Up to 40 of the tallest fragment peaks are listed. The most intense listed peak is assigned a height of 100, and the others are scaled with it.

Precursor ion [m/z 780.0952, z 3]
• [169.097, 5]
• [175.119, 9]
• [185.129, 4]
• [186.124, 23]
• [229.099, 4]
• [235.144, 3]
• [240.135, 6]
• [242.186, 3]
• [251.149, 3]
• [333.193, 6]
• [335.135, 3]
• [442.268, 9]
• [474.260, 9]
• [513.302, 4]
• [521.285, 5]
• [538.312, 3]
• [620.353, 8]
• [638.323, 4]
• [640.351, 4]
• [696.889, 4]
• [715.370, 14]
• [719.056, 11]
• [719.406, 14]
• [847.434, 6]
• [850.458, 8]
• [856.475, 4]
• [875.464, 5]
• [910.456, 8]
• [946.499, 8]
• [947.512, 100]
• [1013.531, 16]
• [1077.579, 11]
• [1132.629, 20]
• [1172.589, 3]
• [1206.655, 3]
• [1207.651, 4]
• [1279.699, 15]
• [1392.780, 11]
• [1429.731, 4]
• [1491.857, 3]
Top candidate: ALKEANGYVLFGKPMVVQFAR [0.99]
Elemental formula: C109H172N28O27S
Calculated mass: 2337.2667 Da
Precursor error: -1.3 ppm
Share of listed intensity explained: 80%
Protein's organism: Mus musculus
Matched peaks: 175.119 (y1) | 185.129 (b2) | 186.124 (int. GK) | 229.099 (int. PM) | 242.186 (int. LK) | 333.193 (int. FGK) | 335.135 (int. NGY) | 442.268 (b4) | 474.260 (y8++) | 513.302 (b5) | 521.285 (y4) | 538.312 (y9++) | 620.353 (y5) | 640.351 (y11++) | 696.889 (y12++) | 847.434 (b8) | 850.458 (y7) | 856.475 (y15++) | 946.499 (b9) | 947.512 (y8) | 1013.531 (y18++) | 1077.579 (y19++) | 1132.629 (y10) | 1206.655 (b11) | 1207.651 (b11 M+1) | 1279.699 (y11) | 1392.780 (y12) | 1491.857 (y13)

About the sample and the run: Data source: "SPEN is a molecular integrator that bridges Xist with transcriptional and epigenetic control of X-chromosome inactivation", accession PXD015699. The sample was obtained from Mus musculus. Conditions of this sample: material: nuclear extract; extract: GFP-trap immunoprecipitate. Digestion of the proteins employed trypsin. Precursors were fragmented using HCD; instrument: Q Exactive HF-X.